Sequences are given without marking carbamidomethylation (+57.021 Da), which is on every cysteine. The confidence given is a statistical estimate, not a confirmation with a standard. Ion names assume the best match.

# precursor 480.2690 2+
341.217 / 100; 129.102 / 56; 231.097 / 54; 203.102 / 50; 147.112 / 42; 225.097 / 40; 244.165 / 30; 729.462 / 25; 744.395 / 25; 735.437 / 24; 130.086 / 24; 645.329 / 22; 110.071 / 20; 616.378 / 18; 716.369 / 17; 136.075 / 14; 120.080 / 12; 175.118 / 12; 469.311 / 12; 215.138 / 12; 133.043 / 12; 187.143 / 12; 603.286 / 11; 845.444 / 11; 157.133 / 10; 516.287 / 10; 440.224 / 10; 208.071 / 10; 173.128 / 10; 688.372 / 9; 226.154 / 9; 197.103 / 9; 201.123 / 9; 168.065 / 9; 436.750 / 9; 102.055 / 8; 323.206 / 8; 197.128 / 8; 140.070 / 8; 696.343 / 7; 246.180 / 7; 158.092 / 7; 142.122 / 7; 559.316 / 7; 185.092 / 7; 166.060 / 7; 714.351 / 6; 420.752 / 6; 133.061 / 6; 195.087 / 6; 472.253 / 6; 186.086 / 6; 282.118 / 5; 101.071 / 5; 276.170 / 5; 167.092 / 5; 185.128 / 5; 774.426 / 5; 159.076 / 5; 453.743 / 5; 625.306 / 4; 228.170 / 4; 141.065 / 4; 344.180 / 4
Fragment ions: 147.112 y1 +K, 246.180 y2 +V, 735.437 y7, 436.750 y8(2+) +H, 225.097 b2 +SH, 282.118 b3 +G, 714.351 b7, 129.102 y1-H2O, 130.086 y1-NH3, 228.170 y2-H2O, 201.123 y4-NH3(2+), 625.306 b6-H2O, 696.343 b7-H2O, 197.103 a2, 110.071 imm H, 120.080 imm F
Putative peptide: SHGFLTAVK, probability 99%
Protein: Uncharacterized protein LOC116294986 (LOC116294986, A0A6P8HTI4)
Specificity: one end was not made by the enzyme
Residues whose order the peaks leave open: F4-A7

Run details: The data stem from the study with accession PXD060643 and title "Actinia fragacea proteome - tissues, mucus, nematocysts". organism=Actinia fragacea. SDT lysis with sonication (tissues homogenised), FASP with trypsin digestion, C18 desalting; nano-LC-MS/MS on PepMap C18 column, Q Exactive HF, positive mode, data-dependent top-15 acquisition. Experimental condition: extract: SDT buffer protein extract, trypsin digest. The digestion used trypsin. Fragmentation was carried out by HCD, with Q Exactive HF as the instrument.